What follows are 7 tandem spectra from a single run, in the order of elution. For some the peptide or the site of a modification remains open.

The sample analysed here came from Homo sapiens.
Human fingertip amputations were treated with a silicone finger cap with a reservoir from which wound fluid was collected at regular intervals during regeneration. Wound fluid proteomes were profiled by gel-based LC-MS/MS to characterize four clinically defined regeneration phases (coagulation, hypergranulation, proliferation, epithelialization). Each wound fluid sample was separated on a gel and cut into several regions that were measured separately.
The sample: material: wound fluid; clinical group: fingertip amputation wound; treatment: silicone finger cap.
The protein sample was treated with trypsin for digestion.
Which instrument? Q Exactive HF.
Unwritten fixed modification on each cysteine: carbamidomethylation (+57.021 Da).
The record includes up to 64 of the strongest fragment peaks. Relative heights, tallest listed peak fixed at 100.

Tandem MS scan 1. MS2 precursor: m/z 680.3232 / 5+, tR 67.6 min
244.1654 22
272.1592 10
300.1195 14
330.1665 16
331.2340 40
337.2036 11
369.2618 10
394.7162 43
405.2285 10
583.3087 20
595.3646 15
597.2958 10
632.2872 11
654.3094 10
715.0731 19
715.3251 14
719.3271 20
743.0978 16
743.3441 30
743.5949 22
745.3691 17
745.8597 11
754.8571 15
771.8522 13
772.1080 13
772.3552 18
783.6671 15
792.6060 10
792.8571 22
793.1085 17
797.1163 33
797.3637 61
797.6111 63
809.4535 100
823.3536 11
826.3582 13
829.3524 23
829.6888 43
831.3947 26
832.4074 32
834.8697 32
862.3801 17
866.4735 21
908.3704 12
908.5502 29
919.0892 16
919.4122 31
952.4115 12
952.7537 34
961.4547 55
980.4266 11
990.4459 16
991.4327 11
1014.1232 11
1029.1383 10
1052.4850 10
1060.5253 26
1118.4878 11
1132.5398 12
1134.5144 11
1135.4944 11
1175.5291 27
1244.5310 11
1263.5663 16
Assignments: 331.23 y3 +LAK | 337.20 y6++ +RAD | 394.72 y7++ +D | 1134.51 y10 +CAD | 1263.57 y11 +E | 632.29 y11++ | 745.37 y13++ +LL | 831.39 y15++ +GD | 783.67 y20+++ | 829.35 y21+++ +H | 862.38 y22+++ +V | 1132.54 b19++ | 829.69 y21+++ iso1
Putative peptide: [Acetyl]-LVTDLTKVHTECCHGDLLECADDRADLAK (0.20) or LVTDLTK[Acetyl]VHTECCHGDLLECADDRADLAK (0.15)

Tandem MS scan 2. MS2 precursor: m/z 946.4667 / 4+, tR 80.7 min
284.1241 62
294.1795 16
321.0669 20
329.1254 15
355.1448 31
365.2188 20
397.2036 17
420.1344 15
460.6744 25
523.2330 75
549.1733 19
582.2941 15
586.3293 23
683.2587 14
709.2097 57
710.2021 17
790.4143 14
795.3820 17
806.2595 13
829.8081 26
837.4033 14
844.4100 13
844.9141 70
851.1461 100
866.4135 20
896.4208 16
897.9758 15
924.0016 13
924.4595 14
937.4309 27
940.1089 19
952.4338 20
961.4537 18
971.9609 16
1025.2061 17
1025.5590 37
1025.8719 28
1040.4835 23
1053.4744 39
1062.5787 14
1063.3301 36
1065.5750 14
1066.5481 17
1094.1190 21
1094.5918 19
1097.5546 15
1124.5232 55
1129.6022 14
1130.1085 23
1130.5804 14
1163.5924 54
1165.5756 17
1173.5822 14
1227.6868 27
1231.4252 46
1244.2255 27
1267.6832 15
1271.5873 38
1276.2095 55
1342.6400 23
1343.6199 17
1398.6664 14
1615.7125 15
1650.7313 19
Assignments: 1094.59 y19++ | 1130.11 y20++ +A | 1025.56 y28+++ | 321.07 b2 +CC | 420.13 b3 +V | 549.17 b4 +E | 709.21 b5 +C | 806.26 b6 +P | 1063.33 b8 +PC | 1231.43 b10 +PA | 1267.68 y23-H2O++
Putative peptide: CCVECPPCPAPPVAGPSVFLFPPK[Acetyl]PKDTLM[Oxidation]ISR (0.20) or CCVECPPCPAPPVAGPSVFLFPPKPK[Acetyl]DTLM[Oxidation]ISR (0.10)

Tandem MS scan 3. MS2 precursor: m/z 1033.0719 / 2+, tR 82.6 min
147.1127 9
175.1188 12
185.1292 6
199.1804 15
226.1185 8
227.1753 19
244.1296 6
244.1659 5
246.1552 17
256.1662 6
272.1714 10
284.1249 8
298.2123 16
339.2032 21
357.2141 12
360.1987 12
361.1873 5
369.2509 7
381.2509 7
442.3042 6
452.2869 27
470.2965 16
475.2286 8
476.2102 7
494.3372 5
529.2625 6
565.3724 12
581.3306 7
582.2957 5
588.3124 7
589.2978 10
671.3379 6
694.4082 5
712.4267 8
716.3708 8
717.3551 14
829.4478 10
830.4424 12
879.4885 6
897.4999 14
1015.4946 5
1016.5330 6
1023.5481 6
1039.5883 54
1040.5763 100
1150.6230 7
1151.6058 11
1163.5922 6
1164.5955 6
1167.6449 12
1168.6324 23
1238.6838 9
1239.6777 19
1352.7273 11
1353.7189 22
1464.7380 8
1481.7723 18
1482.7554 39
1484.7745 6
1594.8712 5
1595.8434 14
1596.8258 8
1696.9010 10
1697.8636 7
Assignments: 175.12 y1 +R | 246.16 y2 +A | 361.19 y3 +N[Deamidated] | 476.21 y4 +D | 589.30 y5 +I | 717.36 y6 +Q | 830.44 y7 +L | 1040.58 y9 +PI | 1168.63 y10 +Q | 1239.68 y11 +A | 1353.72 y12 +N | 1482.76 y13 +E | 1595.84 y14 +I | 1696.90 y15 +T | 227.18 b2 +II | 298.21 b3 +A | 369.25 b4 +A | 470.30 b5 +T | 712.43 b7 +IE | 897.50 b9 +NA | 1023.55 y9-NH3 | 1150.62 y10-H2O | 1151.61 y10-NH3 | 1464.74 y13-H2O | 452.29 b5-H2O | 565.37 b6-H2O | 694.41 b7-H2O | 879.49 b9-H2O | 199.18 a2 | 442.30 a5 | 185.13 internal IA | 226.12 internal QP | 244.13 internal AAT | 256.17 internal IAA | 339.20 internal QPI | 357.21 internal IAAT
Putative peptide: IIAATIENAQPILQIDN[Deamidated]AR (0.50) or IIAATIENAQPILQ[Deamidated]IDNAR (0.45)

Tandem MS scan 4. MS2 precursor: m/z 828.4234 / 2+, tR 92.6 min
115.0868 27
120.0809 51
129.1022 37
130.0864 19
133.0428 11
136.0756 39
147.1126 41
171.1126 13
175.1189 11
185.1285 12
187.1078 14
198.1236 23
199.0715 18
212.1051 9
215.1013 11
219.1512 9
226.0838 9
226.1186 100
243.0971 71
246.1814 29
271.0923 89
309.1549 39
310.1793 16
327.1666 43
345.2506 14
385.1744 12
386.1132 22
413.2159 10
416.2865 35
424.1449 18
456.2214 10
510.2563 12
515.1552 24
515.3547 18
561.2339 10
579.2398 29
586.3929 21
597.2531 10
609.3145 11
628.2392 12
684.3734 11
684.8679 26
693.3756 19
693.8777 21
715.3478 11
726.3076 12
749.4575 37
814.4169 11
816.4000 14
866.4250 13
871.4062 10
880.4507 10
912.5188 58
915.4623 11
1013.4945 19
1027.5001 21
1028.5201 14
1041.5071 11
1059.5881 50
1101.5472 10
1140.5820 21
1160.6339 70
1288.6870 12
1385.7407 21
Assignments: 147.11 y1 +K | 246.18 y2 +V | 345.25 y3 +V | 416.29 y4 +A | 515.35 y5 +V | 586.39 y6 +A | 749.46 y7 +Y | 912.52 y8 +Y | 1059.59 y9 +F | 1160.63 y10 +T | 1288.69 y11 +Q | 1385.74 y12 +P | 693.38 y12++ | 271.09 b2 +[Delta:H(2)C(2)]-ED | 597.25 b5 +PQT | 129.10 y1-H2O | 130.09 y1-NH3 | 684.37 y12-H2O++ | 684.87 y12-NH3++ | 579.24 b5-H2O | 726.31 b6-H2O | 243.10 a2 | 171.11 internal AV | 198.12 internal PQ-CO | 226.12 internal PQ | 309.15 internal PQT-H2O | 327.17 internal PQT | 120.08 imm(F) | 136.08 imm(Y) | 693.88 y12++ iso1
Putative peptide: [Delta:H(2)C(2)]-EDPQTFYYAVAVVK (0.85)
Modifications: an acetaldehyde adduct on the N-terminus | Cleavages seen: 12 of 13 | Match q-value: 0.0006

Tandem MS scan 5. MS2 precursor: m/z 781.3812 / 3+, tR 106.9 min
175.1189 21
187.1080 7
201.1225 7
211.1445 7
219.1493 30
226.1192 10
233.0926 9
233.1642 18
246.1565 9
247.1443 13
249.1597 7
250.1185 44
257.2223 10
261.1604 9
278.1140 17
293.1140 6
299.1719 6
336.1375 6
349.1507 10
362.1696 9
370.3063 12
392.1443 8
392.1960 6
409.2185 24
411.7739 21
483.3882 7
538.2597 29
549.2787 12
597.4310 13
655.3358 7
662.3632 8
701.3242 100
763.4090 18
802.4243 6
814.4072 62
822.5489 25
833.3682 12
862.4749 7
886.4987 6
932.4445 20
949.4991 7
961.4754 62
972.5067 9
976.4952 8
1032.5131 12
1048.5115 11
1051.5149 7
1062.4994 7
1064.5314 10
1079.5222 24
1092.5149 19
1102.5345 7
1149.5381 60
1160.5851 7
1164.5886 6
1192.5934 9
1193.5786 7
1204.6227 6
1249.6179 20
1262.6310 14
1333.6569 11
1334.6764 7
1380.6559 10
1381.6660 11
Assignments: no assignments
Putative peptide: unassigned

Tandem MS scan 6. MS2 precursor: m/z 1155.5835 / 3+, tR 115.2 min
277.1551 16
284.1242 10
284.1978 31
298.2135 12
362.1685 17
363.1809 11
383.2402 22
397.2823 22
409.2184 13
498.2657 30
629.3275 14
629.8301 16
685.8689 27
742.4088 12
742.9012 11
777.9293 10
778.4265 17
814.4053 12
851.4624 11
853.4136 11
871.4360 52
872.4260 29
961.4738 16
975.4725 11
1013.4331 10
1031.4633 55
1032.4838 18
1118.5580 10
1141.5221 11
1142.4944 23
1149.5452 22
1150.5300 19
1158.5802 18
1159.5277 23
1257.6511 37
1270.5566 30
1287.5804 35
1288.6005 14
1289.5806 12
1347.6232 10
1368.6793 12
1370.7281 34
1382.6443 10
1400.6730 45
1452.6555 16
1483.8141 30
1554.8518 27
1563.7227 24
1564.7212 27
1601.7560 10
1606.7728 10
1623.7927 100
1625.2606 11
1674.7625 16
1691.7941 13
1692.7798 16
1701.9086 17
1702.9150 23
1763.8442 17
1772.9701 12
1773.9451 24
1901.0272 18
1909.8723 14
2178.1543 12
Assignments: 383.24 y3 +HVK | 498.27 y4 +D | 871.44 y7 +PFE | 1031.46 y8 +C | 1159.53 y9 +Q | 1287.58 y10 +Q | 1400.67 y11 +L | 1563.72 y12 +Y | 1691.79 y13 +Q | 1909.87 y15 +FA | 629.83 b11++ | 742.90 b13++ +LI | 778.43 b14++ +A | 1702.92 b15 +F | 1773.95 b16 +A | 2178.15 b19 +QYL | 853.41 y7-H2O | 1013.43 y8-H2O | 1141.52 y9-H2O | 1142.49 y9-NH3 | 1270.56 y10-NH3 | 1382.64 y11-H2O | 1674.76 y13-NH3 | 1601.76 b27-NH3++ | 277.16 internal YL | 284.20 internal ALV | 298.21 internal LIA | 397.28 internal ALVL | 1564.72 y12 iso1
Putative peptide: DLGEENFK[Acetyl]ALVLIAFAQYLQQCPFEDHVK (0.15) or [Acetyl]-DLGEENFKALVLIAFAQYLQQCPFEDHVK (0.10)

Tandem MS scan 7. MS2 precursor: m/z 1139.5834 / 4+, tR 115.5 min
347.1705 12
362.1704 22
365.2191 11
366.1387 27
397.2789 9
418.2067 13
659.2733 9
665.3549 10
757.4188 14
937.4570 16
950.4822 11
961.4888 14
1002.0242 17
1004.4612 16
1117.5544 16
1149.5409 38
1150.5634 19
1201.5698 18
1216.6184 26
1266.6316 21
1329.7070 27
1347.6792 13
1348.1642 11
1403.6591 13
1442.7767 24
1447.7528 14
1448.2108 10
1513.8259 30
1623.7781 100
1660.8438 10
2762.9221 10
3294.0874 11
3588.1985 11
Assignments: 365.22 y3 +FAK | 1002.02 y17++ | 1266.63 y21++ | 1348.16 y22++ +Y | 1004.46 b9 | 1117.55 b10 +L | 1216.62 b11 +V | 1329.71 b12 +L | 665.35 b12++ | 1442.78 b13 +I | 1513.83 b14 +A | 757.42 b14++ | 1201.57 y20-NH3++ | 1403.66 y23-NH3++ | 1660.84 y28-H2O++ | 347.17 internal FAQ | 397.28 internal ALVL | 418.21 internal AFAQ
Putative peptide: DLGEENFKALVLIAFAQYLQQCPFEDHVKLVN[Deamidated]EVTEFAK isolated at M+1 (0.55) or DLGEENFKALVLIAFAQYLQQCPFEDHVKLVNEVTEFAK isolated at M+2 (0.25)